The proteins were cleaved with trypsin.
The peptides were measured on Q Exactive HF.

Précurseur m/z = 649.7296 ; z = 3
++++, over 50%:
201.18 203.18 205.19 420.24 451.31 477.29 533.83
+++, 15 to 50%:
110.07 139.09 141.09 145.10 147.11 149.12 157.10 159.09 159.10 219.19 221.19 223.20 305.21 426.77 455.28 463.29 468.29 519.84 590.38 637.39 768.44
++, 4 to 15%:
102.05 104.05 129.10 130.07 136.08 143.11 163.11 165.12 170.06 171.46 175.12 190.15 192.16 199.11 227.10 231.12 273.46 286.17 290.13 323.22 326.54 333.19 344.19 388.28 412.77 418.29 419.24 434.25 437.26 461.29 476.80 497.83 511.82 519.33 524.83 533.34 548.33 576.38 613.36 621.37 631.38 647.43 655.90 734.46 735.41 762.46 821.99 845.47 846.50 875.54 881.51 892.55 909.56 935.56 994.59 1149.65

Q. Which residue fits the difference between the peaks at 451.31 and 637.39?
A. Difference 186.08, in line with tryptophan (W) (residue mass 186.08).

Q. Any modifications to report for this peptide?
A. Yes, the peptide is modified: an iTRAQ 8-plex tag on the N-terminus, an iTRAQ 8-plex tag on K2 and an iTRAQ 8-plex tag on K8.

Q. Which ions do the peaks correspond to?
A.
y1 +K(+304.21) 451.31
y2 +W 637.39
y3 +M 768.44
y4 +I 881.51
y5 +I 994.59
y6^2 +T 548.33
b1 +(+304.21)-D 420.24
b2^2 +K(+304.21) 426.77
b3^2 +T 477.29
b4^2 +I 533.83
b5^2 +I 590.38
b6^2 +M 655.90
b3-H2O 935.56
b3-H2O^2 468.29
b4-H2O^2 524.83
int. K(+304.21)TI 647.43
immonium M 104.05
immonium W 159.09
tag ion 305.21

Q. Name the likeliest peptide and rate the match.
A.
1) (+304.21)-DK(+304.21)TIIMWK(+304.21) (prob. 99%)

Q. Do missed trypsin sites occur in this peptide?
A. Number missed: 1, directly after K2.